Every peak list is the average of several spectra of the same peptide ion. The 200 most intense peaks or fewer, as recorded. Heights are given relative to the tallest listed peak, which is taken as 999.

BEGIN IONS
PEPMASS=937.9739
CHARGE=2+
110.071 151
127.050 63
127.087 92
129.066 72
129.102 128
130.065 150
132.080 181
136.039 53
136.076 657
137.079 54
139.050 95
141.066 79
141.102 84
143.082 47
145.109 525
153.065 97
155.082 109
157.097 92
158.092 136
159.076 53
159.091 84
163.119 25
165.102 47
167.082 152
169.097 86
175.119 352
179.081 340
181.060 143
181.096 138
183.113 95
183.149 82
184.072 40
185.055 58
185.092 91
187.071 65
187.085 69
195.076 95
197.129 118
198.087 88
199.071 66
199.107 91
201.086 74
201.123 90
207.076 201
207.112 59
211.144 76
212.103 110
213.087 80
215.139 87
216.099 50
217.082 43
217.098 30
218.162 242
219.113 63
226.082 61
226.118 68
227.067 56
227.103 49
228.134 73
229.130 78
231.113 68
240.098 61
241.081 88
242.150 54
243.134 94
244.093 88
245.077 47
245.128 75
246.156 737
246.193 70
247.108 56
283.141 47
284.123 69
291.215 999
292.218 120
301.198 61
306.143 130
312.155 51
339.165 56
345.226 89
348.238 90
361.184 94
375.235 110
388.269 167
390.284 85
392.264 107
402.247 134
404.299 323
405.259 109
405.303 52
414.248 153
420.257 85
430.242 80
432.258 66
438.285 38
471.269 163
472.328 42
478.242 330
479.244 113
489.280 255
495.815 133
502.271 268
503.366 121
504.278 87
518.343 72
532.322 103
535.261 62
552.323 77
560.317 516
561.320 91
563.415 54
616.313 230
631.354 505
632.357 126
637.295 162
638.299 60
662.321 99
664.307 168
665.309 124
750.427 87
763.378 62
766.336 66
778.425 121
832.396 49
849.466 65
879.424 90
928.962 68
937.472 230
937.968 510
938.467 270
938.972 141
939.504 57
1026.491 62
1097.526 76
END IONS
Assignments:
ion	m/z
b(1)	246.156
whole tag	145.109
b(5)	560.317
p++	937.968
b(6)	631.354
y(1)	175.119
p++ M+1	938.467
b(4)	489.280
a(1)	218.162
b(4)-H2O	471.269
y(5)	637.295
b(3)-H2O	414.248
p++ M+2	938.972
y(1)-NH3	158.092
b(6) M+1	632.357
b(7)	778.425
a(5)	532.322
y(3)	361.184
b(5) M+1	561.320
y(7)	879.424
b(2)	345.226
int(SGA-H2O)	198.087
a(7)	750.427
y(2)-NH3	229.130
y(9)	1097.526
p-H2O++	928.962
b(3)	432.258
y(6)	766.336
b(8)	849.466
y(8)	1026.491
y(5) M+1	638.299
int(SGA)	216.099
Best candidate: [iTRAQ4plex]-TVSGAAFAFIEFEDAR (99%)
Elemental formula: C83[13C]3H127N20[15N]O26 | Matched intensity: 35% | Bonds covered: 13 of 15 | Order not fixed by the main ion series: F12-E13, D14-A15

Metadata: Organism(s): Plasmodium falciparum. The method of fragmentation was HCD.